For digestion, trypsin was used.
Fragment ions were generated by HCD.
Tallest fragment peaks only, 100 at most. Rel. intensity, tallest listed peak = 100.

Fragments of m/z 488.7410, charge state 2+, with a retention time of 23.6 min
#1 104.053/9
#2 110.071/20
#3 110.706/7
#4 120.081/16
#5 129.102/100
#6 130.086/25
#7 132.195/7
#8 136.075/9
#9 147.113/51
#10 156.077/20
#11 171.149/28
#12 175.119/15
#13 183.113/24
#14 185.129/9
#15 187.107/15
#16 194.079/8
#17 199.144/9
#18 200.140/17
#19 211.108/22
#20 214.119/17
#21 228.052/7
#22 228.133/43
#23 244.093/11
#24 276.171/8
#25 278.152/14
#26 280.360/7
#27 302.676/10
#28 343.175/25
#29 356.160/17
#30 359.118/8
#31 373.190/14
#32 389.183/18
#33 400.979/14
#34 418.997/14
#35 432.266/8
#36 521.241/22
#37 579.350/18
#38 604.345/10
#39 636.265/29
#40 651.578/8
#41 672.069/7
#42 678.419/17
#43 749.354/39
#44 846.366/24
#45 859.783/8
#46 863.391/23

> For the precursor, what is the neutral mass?
The neutral mass is 975.467 Da, from (m/z − 1.00728) × 2.

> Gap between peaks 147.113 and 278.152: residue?
Delta = 131.039; match: methionine (M) (residue mass 131.040).

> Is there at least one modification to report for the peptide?
Negative.

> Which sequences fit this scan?
LNLDDQMK, secure

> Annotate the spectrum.
ion	m/z
imm M	104.053
y1-H2O	129.102
y1-NH3	130.086
y1	147.113
a2	200.140
b2-NH3	211.108
b2	228.133
y2	278.152
internal DDQ	359.118
y3-NH3	389.183
y4	521.241
y5	636.265
y6	749.354
y7-NH3	846.366
y7	863.391

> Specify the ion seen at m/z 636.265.
The ion y5 accounts for m/z 636.265: the last 5 residues (DDQMK), charge 1+.

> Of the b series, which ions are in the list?
b2.

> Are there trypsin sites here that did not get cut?
No missed sites.